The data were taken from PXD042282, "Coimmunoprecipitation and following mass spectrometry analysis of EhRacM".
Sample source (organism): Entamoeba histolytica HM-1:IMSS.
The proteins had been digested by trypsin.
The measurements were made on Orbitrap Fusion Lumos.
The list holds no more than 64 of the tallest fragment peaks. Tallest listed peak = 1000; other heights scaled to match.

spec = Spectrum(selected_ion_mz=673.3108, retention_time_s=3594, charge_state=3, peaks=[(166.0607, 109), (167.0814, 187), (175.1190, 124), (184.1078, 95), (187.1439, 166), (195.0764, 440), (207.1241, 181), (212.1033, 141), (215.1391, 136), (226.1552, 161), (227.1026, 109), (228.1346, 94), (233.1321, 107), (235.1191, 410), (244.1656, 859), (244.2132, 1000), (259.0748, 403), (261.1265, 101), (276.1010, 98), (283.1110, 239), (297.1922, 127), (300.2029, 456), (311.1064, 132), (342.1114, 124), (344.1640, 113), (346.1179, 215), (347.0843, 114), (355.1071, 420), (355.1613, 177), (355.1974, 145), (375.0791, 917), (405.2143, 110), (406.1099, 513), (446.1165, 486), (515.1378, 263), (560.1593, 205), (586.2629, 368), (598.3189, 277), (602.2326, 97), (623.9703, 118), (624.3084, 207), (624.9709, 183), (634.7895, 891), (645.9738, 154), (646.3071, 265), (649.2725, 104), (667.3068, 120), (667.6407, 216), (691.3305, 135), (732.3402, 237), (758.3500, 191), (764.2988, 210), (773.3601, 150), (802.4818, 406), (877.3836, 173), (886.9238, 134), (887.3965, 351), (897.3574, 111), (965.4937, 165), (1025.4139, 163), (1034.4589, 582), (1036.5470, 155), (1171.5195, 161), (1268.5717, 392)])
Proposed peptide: QM[Oxidation]M[Oxidation]LTIPHFEC[Carbamidomethyl]PEQPK, confident, 99%
PTMs: oxidation on M2, oxidation on M3 and carbamidomethylation on C11
Molecular formula: C87H136N22O27S3
Monoisotopic mass: 2016.9107 Da
Backbone bonds with an ion: 9 of 15
Species: Entamoeba histolytica
Stretches of unproven order: Q1-M2, M3-T5, P12-Q14, P15-K16
Explained peaks:
b2-CH4SO: 212.1033
y2-H2O: 226.1552
y2: 244.1656
b2-NH3: 259.0748
b2: 276.1010
internal PEQ: 355.1613
y3-NH3: 355.1974
b3-NH3: 406.1099
y9++: 586.2629
y5: 598.3189
y10++: 634.7895
p-H2O+++: 667.3068
p-NH3+++: 667.6407
y11++: 691.3305
b6-H2O: 732.3402
y6: 758.3500
y7: 887.3965
y8: 1034.4589
y9: 1171.5195
y10: 1268.5717